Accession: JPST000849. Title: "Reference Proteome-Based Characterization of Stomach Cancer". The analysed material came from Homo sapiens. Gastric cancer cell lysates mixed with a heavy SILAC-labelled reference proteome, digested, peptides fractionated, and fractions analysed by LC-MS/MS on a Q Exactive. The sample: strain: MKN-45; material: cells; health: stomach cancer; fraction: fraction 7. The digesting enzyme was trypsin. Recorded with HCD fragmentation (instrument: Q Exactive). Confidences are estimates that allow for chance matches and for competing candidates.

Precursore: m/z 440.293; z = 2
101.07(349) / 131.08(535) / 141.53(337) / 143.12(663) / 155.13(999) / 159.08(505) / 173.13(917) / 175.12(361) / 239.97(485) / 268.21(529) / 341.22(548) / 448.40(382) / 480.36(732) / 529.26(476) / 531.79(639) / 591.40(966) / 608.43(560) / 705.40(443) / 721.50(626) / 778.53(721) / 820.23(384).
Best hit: TGIQVLLK(+8) (0.99)
Mods: a heavy SILAC label on K8 | Monoisotopic mass: 878.5681 Da | Explained intensity: 58% | Cleavages seen: 6 of 7 | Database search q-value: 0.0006 | Source protein: Clustered mitochondria protein homolog (CLUH, O75153) | Position in protein: 937-944 | Residues whose order the peaks leave open: V5-L6
Peaks accounted for:
101.07(349) (imm(Q)) / 131.08(535) (a2) / 141.53(337) (?) / 143.12(663) (?) / 155.13(999) (y1) / 159.08(505) (b2) / 173.13(917) (?) / 175.12(361) (?) / 239.97(485) (?) / 268.21(529) (y2) / 341.22(548) (int(IQV)) / 448.40(382) (?) / 480.36(732) (y4) / 529.26(476) (?) / 531.79(639) (?) / 591.40(966) (y5-NH3) / 608.43(560) (y5) / 705.40(443) (?) / 721.50(626) (y6) / 778.53(721) (y7) / 820.23(384) (?).